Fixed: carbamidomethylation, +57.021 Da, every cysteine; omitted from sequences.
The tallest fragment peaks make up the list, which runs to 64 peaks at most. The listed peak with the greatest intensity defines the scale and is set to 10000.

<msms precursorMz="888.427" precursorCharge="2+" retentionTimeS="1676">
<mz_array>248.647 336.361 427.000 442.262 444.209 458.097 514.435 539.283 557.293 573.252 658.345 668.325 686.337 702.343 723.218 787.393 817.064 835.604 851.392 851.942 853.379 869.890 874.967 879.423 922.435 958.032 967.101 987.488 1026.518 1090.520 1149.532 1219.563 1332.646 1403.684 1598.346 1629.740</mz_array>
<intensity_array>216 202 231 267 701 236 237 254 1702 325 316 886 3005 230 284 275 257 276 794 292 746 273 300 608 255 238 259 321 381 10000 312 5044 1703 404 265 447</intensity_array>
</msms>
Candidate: DSGLAIEPAATM[Oxidation]AEGAQK
How sure: 0.99
Modified residues: oxidation on M12
Chemical formula: C73H122N20O29S
Monoisotopic mass: 1774.8407 Da
Share of listed intensity explained: 83%
Protein: Succinate--CoA ligase [ADP-forming] subunit beta (sucC, P66871)
Position in protein: 363-380
Measured neutral mass: 1774.839 Da
Order not shown by the fragments: D1-S2, G3-L4, P8-A9, M12-Q17
Assignments: b5 444.209 | b6-18 539.283 | b6 557.293 | a7 658.345 | b7-18 668.325 | b7 686.337 | y14^2 702.343 | y16^2 787.393 | y8 851.392 | p-18^2 879.423 | y9 922.435 | b11 1026.518 | y11 1090.520 | y12 1219.563 | y13 1332.646 | y14 1403.684 | b17 1629.740

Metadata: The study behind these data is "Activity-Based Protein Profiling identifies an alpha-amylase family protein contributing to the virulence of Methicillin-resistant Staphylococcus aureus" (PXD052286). Sampled organism(s): Staphylococcus aureus. Protease used: trypsin. How were the spectra acquired? On LTQ Orbitrap, using CID.